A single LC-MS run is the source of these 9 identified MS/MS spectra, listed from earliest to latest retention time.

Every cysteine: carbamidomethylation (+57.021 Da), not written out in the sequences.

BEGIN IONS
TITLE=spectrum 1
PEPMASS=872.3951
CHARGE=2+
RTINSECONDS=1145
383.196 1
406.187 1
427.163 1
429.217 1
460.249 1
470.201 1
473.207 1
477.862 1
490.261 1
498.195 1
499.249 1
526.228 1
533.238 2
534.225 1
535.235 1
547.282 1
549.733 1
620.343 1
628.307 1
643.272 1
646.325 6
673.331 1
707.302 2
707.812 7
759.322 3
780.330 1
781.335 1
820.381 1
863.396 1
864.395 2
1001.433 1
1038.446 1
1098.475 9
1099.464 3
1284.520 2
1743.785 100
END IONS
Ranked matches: {"IAFQGEPGANSHEACR": "90%"}
Formula: C72H110N24O25S
Precursor mass error: -2.2 ppm
Intensity explained: 78%
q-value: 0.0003
Protein: prephenate dehydratase (CCNA_03028, A0A0H3CAK0)
Location: 7-22
Neutral mass: 1742.776 Da
Peak annotations:
1743.785: precursor
1098.475: y10
646.325: b6
759.322: y6
1284.520: y12
628.307: b6-H2O
535.235: y4
780.330: y14++
863.396: precursor-H2O++
1001.433: y9
406.187: y3
460.249: b4
549.733: y10++

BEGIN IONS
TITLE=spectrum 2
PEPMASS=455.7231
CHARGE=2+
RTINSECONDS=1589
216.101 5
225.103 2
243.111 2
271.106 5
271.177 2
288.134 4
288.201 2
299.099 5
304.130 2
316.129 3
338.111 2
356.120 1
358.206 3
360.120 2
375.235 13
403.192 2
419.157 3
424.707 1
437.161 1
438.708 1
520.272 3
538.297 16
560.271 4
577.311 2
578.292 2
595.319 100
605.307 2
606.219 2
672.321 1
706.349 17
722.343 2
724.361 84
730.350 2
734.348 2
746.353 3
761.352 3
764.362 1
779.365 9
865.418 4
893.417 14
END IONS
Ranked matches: {"WEGYSIR": "99%"}
Formula: C42H59N11O12
Precursor mass error: -3.1 ppm
Intensity explained: 75%
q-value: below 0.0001
Protein: TonB-dependent outer membrane receptor (CCNA_01738, A0A0H3C848)
Location: 412-418
Neutral mass: 909.432 Da
Peak annotations:
595.319: y5
724.361: y6
706.349: y6-H2O
538.297: y4
375.235: y3
288.134: a2
316.129: b2
358.206: y3-NH3
578.292: y5-NH3
288.201: y2
577.311: y5-H2O
271.177: y2-NH3

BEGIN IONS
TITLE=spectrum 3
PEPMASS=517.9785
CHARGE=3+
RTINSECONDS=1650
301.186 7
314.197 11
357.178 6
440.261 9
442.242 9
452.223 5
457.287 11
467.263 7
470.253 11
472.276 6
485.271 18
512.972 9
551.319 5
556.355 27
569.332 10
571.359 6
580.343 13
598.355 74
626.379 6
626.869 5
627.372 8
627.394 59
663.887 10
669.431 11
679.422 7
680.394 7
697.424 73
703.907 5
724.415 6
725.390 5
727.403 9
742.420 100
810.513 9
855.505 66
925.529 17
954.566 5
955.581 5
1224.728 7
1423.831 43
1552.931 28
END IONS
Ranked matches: {"KPTGTLVLDAVRPGK": "99%"}
Formula: C69H122N20O20
Precursor mass error: -0.5 ppm
Intensity explained: 86%
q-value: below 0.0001
Protein: ferredoxin--NADP(+) reductase (CCNA_03314, A0A0H3CCT2)
Location: 146-160
Neutral mass: 1550.914 Da
Peak annotations:
742.420: y7
598.355: b6
697.424: b7
855.505: y8
627.394: y6
1423.831: y14
556.355: y5
485.271: b5
925.529: b9
580.343: b6-H2O
669.431: a7
457.287: y4
314.197: y6++
569.332: int. PTGTLV
663.887: y13++
810.513: b8
440.261: y4-NH3
442.242: int. DAVR
680.394: b7-NH3
679.422: b7-H2O
467.263: b5-H2O
301.186: y3
626.379: b12++
724.415: y7-H2O
357.178: int. PTGT
703.907: y14-NH3++
954.566: y9
725.390: y7-NH3

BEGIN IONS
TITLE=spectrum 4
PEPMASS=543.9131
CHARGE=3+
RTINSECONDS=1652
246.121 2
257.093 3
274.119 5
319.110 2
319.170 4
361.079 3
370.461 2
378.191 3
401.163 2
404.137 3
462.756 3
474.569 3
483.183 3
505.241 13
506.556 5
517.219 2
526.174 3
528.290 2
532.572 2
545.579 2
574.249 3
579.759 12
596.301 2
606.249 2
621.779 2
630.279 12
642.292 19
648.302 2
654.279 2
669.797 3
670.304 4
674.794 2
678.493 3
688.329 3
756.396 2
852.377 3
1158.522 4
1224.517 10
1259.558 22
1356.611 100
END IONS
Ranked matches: {"LCPTGCWLHGEGSR": "99%"}
Formula: C68H104N22O21S2
Precursor mass error: -0.8 ppm
Intensity explained: 74%
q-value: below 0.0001
Protein: MCP-signal associated domain protein (CCNA_02976, A0A0H3CB44)
Location: 37-50
Neutral mass: 1628.717 Da
Peak annotations:
1356.611: y12
1259.558: y11
642.292: y6
505.241: y5
630.279: y11++
579.759: y10++
274.119: b2
319.170: y3
1158.522: y10
670.304: y12-NH3++
378.191: y7++
669.797: y12-H2O++
404.137: int. GCW
621.779: y11-NH3++
517.219: int. GCWL

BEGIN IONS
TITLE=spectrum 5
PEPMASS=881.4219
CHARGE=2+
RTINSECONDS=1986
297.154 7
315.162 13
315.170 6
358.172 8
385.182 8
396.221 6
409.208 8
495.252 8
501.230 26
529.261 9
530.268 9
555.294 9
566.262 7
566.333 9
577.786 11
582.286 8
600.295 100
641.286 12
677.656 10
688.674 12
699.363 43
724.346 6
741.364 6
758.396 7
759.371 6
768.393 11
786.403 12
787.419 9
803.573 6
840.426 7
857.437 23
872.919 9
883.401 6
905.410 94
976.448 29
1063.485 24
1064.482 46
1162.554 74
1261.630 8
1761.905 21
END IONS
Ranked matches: {"ADSVQVVSAPSSWSDAR": "90%"}
Formula: C74H116N22O28
Precursor mass error: -2.1 ppm
Intensity explained: 64%
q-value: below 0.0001
Protein: Vitamin B12-dependent ribonucleotide reductase (CCNA_01966, A0A0H3C970)
Location: 22-38
Neutral mass: 1760.829 Da
Peak annotations:
600.295: b6
905.410: y8
1162.554: y11
699.363: b7
976.448: y9
501.230: b5
1063.485: y10
857.437: b9
786.403: b8
768.393: b8-H2O
872.919: precursor-NH3++
582.286: b6-H2O
1261.630: y12
840.426: b9-NH3

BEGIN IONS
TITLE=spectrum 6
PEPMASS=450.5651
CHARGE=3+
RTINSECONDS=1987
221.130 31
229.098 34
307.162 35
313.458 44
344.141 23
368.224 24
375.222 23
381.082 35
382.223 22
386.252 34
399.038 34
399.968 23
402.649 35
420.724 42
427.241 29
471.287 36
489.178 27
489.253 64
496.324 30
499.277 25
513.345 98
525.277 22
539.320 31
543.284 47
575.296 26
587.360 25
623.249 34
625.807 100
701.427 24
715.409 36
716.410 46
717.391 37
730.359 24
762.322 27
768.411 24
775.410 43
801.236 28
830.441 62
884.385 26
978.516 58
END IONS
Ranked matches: {"VSWFDSDKPLR": "99%"}
Formula: C62H92N16O18
Precursor mass error: -3.0 ppm
Intensity explained: 28%
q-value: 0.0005
Protein: M14 peptidase-family protein (CCNA_01036, A0A0H3C6B8)
Location: 880-890
Neutral mass: 1348.673 Da
Peak annotations:
625.807: y10++
513.345: y4
489.253: y8++
830.441: y7
715.409: y6
496.324: y4-NH3
368.224: y3-NH3

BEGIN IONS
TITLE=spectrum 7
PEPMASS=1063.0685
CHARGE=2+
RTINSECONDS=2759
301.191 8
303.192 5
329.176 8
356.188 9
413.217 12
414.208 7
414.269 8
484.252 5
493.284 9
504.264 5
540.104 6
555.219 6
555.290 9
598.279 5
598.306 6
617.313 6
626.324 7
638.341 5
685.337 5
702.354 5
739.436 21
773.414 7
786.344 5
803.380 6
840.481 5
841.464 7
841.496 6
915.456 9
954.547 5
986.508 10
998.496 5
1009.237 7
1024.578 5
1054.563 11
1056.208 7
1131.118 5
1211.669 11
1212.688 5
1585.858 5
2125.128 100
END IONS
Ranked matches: {"AAAAQANGFLAGEITPVEIPGK": "90%"}
Formula: C95H153N25O30
Precursor mass error: +0.4 ppm
Intensity explained: 52%
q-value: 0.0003
Protein: 3-oxoadipyl-CoA thiolase (CCNA_01168, A0A0H3C6M9)
Location: 192-213
Neutral mass: 2124.122 Da
Peak annotations:
2125.128: precursor
739.436: y7
413.217: b5
1054.563: precursor-NH3++
986.508: b11
915.456: b10
414.269: y4
301.191: y3
598.306: b7
840.481: y8
484.252: b6

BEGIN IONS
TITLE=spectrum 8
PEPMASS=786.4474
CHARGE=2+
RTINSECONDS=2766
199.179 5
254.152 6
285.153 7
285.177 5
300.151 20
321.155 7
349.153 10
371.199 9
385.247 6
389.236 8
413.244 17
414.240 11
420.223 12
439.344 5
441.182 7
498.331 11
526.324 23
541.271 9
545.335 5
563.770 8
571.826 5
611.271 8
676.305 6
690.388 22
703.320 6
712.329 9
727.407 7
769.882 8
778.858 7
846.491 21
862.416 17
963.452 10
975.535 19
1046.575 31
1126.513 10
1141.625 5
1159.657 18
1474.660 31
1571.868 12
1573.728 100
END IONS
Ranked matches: {"LDALLAEGVTTVEIK": "90%"}
Formula: C70H122N16O24
Precursor mass error: -1.0 ppm
Intensity explained: 33%
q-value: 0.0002
Protein: Imidazolonepropionase (hutI, B8H2S2)
Location: 125-139
Neutral mass: 1570.880 Da
Peak annotations:
1046.575: y10
526.324: b5
846.491: y8
300.151: b3
975.535: y9
1159.657: y11
413.244: b4
498.331: a5
389.236: y3
385.247: a4
571.826: y11-NH3++

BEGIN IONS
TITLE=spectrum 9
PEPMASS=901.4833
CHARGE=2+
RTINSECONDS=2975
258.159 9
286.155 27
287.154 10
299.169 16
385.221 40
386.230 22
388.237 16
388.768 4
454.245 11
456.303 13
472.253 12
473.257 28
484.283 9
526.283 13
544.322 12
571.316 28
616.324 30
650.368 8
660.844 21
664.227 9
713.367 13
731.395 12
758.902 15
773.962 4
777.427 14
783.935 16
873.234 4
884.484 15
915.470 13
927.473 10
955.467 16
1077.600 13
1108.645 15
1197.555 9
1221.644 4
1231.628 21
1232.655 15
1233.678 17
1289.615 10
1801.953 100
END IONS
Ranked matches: {"WVVVSPGGDGTQFLLAR": "90%"}
Formula: C83H128N22O23
Precursor mass error: -0.1 ppm
Intensity explained: 43%
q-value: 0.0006
Protein: Glyoxalase family protein (CCNA_02101, A0A0H3C868)
Location: 42-58
Neutral mass: 1800.952 Da
Peak annotations:
1801.953: precursor
385.221: b3
616.324: y12++
571.316: b5
286.155: b2
1231.628: y12
758.902: y15++
258.159: a2
484.283: b4
650.368: b6-H2O

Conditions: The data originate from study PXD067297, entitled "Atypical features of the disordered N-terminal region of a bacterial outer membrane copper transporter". organism=Caulobacter vibrioides NA1000. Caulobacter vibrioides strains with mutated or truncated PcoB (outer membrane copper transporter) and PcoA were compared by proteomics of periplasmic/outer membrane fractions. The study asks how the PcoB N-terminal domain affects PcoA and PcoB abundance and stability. The sample: strain: NA1000; medium: PYE. Digestion enzyme: trypsin. The measurements were made on timsTOF Pro.